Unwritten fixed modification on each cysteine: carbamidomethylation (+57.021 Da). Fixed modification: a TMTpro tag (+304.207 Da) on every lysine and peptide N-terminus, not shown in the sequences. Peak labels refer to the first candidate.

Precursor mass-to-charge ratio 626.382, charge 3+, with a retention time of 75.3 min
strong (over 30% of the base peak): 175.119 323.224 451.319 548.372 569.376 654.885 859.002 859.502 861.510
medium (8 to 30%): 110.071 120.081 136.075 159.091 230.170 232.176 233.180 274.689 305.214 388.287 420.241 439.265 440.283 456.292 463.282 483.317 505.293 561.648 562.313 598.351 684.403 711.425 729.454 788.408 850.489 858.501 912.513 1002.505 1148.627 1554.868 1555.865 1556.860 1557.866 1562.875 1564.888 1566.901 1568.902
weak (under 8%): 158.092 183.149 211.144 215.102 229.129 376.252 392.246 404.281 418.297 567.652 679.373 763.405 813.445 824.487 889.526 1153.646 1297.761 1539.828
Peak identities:
* 175.119 = y1
* 456.292 = y4
* 569.376 = y5
* 684.403 = y6
* 813.445 = y7
* 912.513 = y8
* 729.454 = y10^2
* 420.241 = b1
* 483.317 = b3^2
* 654.885 = b6^2
* 711.425 = b7^2
* 158.092 = y1-NH3
* 229.129 = y2-NH3
* 439.265 = y4-NH3
* 392.246 = a1
* 305.214 = intact tag
Peptide matches:
* DLKVEDIPLAR - 99%
Elemental formula: C72[13C]14H147N17[15N]4O24
Theoretical neutral mass: 1876.1279 Da
Backbone bonds with an ion: 7 of 10
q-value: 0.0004
Observed mass: 1876.124 Da

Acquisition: Sample origin: Homo sapiens. Cleavage enzyme: trypsin. Which instrument and fragmentation? Orbitrap Exploris 480 and HCD.